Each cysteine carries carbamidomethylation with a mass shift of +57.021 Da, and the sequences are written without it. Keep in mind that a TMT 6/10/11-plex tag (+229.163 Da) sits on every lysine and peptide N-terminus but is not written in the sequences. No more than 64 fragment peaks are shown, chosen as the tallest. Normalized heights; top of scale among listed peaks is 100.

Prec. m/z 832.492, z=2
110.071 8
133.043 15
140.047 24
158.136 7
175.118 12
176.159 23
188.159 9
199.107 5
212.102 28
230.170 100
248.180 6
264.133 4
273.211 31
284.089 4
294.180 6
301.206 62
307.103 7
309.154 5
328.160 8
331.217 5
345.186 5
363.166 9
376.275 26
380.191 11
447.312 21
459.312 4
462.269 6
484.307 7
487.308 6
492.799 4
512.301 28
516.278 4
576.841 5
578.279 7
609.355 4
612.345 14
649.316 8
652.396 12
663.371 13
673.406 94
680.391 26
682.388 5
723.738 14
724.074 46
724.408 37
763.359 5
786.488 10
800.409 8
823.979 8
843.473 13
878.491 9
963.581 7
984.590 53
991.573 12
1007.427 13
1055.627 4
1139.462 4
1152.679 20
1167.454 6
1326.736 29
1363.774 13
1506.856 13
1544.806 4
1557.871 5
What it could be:
- APNPAPTIPEAK 99%
Molecular formula: C70[13C]8H128N16[15N]2O21
Calculated monoisotopic mass: 1662.9711 Da
Explained intensity: 61%
Bond coverage: 8 of 11
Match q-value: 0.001
From protein: NAC-A/B domain-containing protein (NEMVEDRAFT_v1g240229, A7RRQ8)
Residues: 135-146
Organism: Nematostella vectensis
Neutral mass: 1662.969 Da
Order not shown by the fragments: P2-N3, P6-T7, P9-E10
Fragment assignments: 376.275 y1 | 447.312 y2 | 673.406 y4 | 786.488 y5 | 984.590 y7 | 492.799 y7++ | 1055.627 y8 | 1152.679 y9 | 576.841 y9++ | 1363.774 y11 | 682.388 y11++ | 301.206 b1 | 512.301 b3 | 609.355 b4 | 680.391 b5 | 878.491 b7 | 991.573 b8 | 663.371 b5-NH3 | 273.211 a1 | 484.307 a3 | 652.396 a5 | 963.581 a8 | 823.979 p-NH3++ | 199.107 internal PT | 212.102 internal PN | 309.154 internal PNP | 380.191 internal PNPA | 230.170 whole tag

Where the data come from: Sample species: Nematostella vectensis. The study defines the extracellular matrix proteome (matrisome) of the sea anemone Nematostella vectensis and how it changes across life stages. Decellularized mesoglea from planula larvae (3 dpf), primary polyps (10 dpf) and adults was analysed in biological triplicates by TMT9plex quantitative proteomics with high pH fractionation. Recorded for this sample: material: decellularized mesoglea (extracellular matrix). Digestion of the proteins employed trypsin. Measured on Q Exactive.